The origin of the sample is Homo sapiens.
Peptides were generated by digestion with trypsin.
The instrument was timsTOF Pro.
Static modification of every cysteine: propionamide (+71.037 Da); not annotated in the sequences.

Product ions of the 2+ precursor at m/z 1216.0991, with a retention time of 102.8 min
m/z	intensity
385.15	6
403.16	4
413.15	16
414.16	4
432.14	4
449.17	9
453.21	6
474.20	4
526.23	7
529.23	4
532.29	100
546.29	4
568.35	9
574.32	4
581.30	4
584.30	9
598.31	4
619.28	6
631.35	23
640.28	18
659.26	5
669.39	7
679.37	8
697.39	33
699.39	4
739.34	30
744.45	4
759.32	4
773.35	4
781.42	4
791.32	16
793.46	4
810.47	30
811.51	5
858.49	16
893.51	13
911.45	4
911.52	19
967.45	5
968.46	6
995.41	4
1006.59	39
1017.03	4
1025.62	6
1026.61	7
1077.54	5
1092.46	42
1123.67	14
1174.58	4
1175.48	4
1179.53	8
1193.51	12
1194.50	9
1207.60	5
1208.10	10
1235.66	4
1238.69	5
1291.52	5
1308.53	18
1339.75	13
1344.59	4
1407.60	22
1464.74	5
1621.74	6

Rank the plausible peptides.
{"EGGVQLLLTIVDTPGFGDAVDNSN": 0.99}

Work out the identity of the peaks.
y11+ at 1092.46 | b10-H2O+ at 1006.59 | b7+ at 697.39 | b8+ at 810.47 | y14+ at 1407.60 | b9+ at 911.52 | y13+ at 1308.53 | y8+ at 791.32 | b11+ at 1123.67 | b13+ at 1339.75 | b9-H2O+ at 893.51 | y12+ at 1193.51 | parent-NH3++ iso1 at 1208.10 | y4+ at 449.17 | b6+ at 584.30 | b7-H2O+ at 679.37 | a7+ at 669.39 | y16+ at 1621.74 | b5-H2O+ at 453.21 | parent-NH3++ at 1207.60 | b12+ at 1238.69 | y13-NH3+ at 1291.52 | y4-NH3+ at 432.14 | int(PGFGD) at 474.20 | y10+ at 995.41 | y12-H2O+ at 1175.48

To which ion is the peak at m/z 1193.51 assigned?
The signal at m/z 1193.51 corresponds to y12+, namely the last 12 residues (TPGFGDAVDNSN), charge 1+.

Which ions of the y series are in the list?
y4, y8, y10, y11, y12, y13, y14 and y16.